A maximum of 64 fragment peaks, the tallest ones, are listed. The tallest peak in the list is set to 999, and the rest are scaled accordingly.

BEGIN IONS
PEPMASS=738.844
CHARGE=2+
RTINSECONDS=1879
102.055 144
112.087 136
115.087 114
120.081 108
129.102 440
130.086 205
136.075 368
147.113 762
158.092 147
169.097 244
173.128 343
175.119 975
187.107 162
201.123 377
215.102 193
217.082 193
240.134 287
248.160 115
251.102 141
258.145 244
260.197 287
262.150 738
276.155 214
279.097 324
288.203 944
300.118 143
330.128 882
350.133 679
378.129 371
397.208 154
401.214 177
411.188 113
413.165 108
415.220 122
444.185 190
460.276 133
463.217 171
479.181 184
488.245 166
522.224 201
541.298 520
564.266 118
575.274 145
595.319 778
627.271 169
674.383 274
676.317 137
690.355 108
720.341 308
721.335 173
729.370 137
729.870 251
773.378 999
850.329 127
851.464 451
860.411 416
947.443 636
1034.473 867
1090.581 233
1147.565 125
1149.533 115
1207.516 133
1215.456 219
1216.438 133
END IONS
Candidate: VDDLSSSPTSSPER [confident, 99%]
Intensity explained: 32%; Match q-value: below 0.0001; Source protein: DDB1- and CUL4-associated factor 5 (DCAF5, Q96JK2); Position in protein: 622-635; Species: Homo sapiens; Residues whose order the peaks leave open: V1-D2, P8-T9, P12-E13
Labelled peaks: 102.055 Imm-E; 112.087 Imm-R-NH3; 158.092 y1-NH3; 175.119 y1; 187.107 a2; 215.102 b2; 330.128 b3; 401.214 y3; 488.245 y4; 575.274 y5; 773.378 y7; 860.411 y8; 947.443 y9; 1034.473 y10; 1147.565 y11

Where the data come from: The sample was sourced from Homo sapiens. The proteins underwent trypsin digestion. MS instrument: Q Exactive Plus | fragmentation: HCD.